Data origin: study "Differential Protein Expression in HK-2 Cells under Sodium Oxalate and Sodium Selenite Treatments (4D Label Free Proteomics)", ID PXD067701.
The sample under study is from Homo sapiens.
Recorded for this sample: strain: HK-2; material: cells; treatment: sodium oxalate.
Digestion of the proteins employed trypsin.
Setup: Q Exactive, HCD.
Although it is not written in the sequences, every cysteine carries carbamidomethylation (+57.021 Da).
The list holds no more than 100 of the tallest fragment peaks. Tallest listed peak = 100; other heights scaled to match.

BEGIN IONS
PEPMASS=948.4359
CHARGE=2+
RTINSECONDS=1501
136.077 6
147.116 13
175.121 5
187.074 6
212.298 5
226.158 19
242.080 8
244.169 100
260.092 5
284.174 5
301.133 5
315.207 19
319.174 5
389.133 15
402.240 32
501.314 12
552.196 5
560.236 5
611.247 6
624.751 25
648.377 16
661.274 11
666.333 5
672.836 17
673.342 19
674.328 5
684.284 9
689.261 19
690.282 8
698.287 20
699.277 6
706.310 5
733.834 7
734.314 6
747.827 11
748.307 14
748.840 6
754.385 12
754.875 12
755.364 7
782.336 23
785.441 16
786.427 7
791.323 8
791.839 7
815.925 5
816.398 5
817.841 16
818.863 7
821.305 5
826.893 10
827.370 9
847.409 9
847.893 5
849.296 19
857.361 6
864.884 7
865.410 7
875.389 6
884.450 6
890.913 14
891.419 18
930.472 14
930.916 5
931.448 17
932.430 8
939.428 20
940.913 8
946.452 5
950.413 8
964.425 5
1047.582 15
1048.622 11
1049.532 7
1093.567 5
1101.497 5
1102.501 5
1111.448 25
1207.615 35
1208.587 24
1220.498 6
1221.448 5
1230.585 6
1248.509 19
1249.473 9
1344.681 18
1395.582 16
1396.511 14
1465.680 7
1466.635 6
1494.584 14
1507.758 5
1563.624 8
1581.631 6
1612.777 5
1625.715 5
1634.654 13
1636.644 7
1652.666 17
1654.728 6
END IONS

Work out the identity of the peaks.
mz,ion
147.116,y1
244.169,y2
315.207,y3
402.240,y4
501.314,y5
648.377,y6
785.441,y7
1047.582,y9
1207.615,y10
1344.681,y11
672.836,y11++
1507.758,y12
754.385,y12++
847.409,y14++
890.913,y15++
260.092,b3
389.133,b4
552.196,b5
689.261,b6
849.296,b7
1111.448,b9
1248.509,b10
624.751,b10++
1395.582,b11
698.287,b11++
1494.584,b12
747.827,b12++
1581.631,b13
791.323,b13++
1652.666,b14
875.389,b15++
226.158,y2-H2O
930.472,y8-H2O
242.080,b3-H2O
1563.624,b13-H2O
782.336,b13-H2O++
1634.654,b14-H2O
817.841,b14-H2O++
1220.498,a10
1466.635,a12
939.428,parent-H2O++
187.074,internal-GE
301.133,internal-YH
560.236,internal-YHCV
136.077,imm(Y)
673.342,y11++ isotope
891.419,y15++ isotope

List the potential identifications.
DSGEYHCVYHFVSAPK (confidence 99%)

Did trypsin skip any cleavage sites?
No site was missed.

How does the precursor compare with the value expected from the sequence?
+13.9 ppm, based on a calculated m/z of 948.4227.